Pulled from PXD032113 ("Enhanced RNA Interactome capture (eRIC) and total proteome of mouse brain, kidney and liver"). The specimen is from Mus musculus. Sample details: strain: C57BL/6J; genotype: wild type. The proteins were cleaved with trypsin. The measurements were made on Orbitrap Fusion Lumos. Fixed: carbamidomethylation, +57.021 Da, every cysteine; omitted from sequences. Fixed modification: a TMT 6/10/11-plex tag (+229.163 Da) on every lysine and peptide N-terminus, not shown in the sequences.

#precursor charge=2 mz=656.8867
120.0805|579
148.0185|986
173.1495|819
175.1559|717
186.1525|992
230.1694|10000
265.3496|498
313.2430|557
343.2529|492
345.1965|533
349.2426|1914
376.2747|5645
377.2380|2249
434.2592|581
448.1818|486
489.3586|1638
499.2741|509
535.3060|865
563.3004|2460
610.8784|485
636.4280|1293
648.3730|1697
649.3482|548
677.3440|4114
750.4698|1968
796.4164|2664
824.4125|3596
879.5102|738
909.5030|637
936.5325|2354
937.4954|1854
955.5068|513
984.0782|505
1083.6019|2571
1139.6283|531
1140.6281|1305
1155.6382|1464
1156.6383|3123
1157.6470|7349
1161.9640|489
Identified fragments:
376.2747	y1 +K
489.3586	y2 +I
636.4280	y3 +F
750.4698	y4 +N
879.5102	y5 +E
936.5325	y6 +G
377.2380	b1 +F
434.2592	b2 +G
563.3004	b3 +E
677.3440	b4 +N
824.4125	b5 +F
937.4954	b6 +I
349.2426	a1
535.3060	a3
649.3482	a4
796.4164	a5
909.5030	a6
648.3730	parent-NH3++
448.1818	GENF internal
120.0805	immonium F
230.1694	intact tag
Rank 1: FGENFIK (confident, 99%)
Modified residues: only the fixed ones
Formula: C57[13C]8H99N11[15N]2O15
Calculated mass: 1311.7593 Da
Mass error: -0.3 ppm
Cleavages seen: 6 of 6
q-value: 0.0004
Organism: Mus musculus
Residues the ladder does not order: none